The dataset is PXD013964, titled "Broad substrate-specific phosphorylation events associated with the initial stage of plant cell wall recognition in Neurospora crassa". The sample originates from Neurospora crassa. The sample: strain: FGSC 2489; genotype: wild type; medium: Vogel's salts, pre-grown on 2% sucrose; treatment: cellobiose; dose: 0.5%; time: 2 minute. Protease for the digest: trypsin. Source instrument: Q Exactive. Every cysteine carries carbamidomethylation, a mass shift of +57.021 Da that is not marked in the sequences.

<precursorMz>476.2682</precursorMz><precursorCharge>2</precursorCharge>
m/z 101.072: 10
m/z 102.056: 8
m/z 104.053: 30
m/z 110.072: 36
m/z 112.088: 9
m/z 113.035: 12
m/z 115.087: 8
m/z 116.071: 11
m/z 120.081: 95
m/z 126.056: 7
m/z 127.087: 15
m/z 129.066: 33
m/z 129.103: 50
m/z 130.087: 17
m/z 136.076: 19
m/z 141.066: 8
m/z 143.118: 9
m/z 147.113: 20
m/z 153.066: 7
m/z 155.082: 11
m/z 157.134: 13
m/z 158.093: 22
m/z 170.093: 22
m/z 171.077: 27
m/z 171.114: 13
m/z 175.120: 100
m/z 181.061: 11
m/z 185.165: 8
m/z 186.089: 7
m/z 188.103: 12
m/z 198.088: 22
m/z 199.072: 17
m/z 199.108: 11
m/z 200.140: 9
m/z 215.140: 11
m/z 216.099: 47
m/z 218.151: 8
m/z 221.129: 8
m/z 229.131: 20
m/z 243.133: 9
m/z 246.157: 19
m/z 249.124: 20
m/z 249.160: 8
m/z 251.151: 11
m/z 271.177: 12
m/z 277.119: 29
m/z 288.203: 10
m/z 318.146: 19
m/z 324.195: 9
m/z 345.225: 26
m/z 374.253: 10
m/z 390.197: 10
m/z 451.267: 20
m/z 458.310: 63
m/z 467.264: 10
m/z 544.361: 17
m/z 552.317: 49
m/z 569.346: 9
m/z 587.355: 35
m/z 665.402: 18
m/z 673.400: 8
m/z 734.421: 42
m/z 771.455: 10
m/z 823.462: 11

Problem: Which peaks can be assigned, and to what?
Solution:
  175.12 y1
  552.32 y4
  216.10 b2
  158.09 y1-17
  198.09 b2-18
  451.27 y3
  136.08 immonium Y
  665.40 y5
  199.07 b2-17
  188.10 a2
  271.18 y2-17
  467.26 prec-18(2+)
  288.20 y2
  101.07 a1
  112.09 immonium R-17
  324.20 y5-18(2+)

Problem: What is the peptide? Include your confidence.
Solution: QSALTYLR 99%

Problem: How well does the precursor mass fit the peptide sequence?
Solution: A theoretical m/z of 476.2665 puts the error at +3.5 ppm.

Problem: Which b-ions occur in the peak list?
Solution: b2.